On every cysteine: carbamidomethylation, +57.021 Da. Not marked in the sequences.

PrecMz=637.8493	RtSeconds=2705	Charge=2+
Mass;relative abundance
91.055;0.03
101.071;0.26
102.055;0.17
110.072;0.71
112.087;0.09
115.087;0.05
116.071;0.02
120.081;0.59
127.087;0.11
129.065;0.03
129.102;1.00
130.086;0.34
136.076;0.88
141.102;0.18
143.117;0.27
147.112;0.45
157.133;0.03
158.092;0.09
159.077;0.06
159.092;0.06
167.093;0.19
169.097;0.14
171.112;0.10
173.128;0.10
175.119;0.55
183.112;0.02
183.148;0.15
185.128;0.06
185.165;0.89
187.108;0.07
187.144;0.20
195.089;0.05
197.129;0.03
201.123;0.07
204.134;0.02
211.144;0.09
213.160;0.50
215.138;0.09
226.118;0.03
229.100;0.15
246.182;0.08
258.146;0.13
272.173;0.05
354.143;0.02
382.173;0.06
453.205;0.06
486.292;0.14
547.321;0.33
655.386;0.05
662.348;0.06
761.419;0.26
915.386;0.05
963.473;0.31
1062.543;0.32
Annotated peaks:
Imm-R-NH3 112.09
y1-NH3 158.09
y1 175.12
a2 185.17
b2 213.16
y5 547.32
y6 662.35
y7 761.42
y9 963.47
y10 1062.54
Assignment: IVVSDVDGTITR (confident, 99%)
Modified residues: none
Error: -2.9 ppm
Bonds covered: 6 of 11
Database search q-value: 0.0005
Observed mass: 1273.684 Da
Residues the ladder does not order: I1-V2, S4-D5, G8-T11

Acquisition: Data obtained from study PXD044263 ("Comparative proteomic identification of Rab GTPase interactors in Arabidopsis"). Species: Arabidopsis thaliana. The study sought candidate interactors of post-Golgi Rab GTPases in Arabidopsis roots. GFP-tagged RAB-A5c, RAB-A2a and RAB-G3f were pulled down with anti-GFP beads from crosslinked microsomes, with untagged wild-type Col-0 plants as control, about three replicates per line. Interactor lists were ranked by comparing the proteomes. Sample details: strain: Col-0; material: roots; treatment: naphthyl acetic acid; dose: 5 µM; time: 3 days after treatment (17 days growth); medium: 0.3x Murashige and Skoog, 1% sucrose, liquid; extract: anti-GFP co-immunoprecipitation of crosslinked microsomes. Cleavage enzyme: trypsin. The spectra were recorded on Q Exactive.